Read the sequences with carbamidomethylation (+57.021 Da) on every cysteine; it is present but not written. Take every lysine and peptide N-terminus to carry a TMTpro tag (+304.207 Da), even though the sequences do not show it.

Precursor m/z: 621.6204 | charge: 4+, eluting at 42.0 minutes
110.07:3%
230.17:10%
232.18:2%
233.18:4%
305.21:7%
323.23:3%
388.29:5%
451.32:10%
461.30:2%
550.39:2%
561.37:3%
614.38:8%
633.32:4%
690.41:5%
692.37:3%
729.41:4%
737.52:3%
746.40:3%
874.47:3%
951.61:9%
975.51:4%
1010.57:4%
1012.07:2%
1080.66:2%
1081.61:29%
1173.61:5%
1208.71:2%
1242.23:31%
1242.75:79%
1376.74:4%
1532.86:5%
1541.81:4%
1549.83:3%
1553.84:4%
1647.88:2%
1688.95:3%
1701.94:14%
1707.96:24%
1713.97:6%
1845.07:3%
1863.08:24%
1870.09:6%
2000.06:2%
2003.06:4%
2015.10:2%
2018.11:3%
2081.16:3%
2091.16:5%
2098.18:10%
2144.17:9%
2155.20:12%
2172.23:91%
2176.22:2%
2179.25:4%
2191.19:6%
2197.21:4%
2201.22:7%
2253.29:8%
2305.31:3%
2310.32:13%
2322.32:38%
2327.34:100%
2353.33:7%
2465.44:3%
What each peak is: y1 +K = 451.32, y2 +Y = 614.38, y3 +D = 729.41, y7 = 1532.86, y8 +D = 1647.88, b1 +K = 737.52, b3 +VD = 951.61, b4 +E = 1080.66, b5 +Q = 1208.71, b8 +NKD = 1870.09, prec++ = 1242.23, intact tag = 305.21
Ranked matches: {"KVDEQNKDYK": "90%"}
Precursor error: -0.5 ppm
Protein: Unconventional myosin-Va (Myo5a, Q9QYF3)
Species: Rattus norvegicus
Residues whose order the peaks leave open: N6-K7

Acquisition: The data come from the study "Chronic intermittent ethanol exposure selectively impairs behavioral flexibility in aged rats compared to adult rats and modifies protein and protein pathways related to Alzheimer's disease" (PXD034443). The sample material stems from Rattus norvegicus. Conditions of this sample: material: hippocampus; time: young adult (8 weeks old at start); tmt mix: ethanol gavage and water gavage rats; fraction: 8. Proteins were digested with trypsin. Acquisition instrument: Q Exactive HF.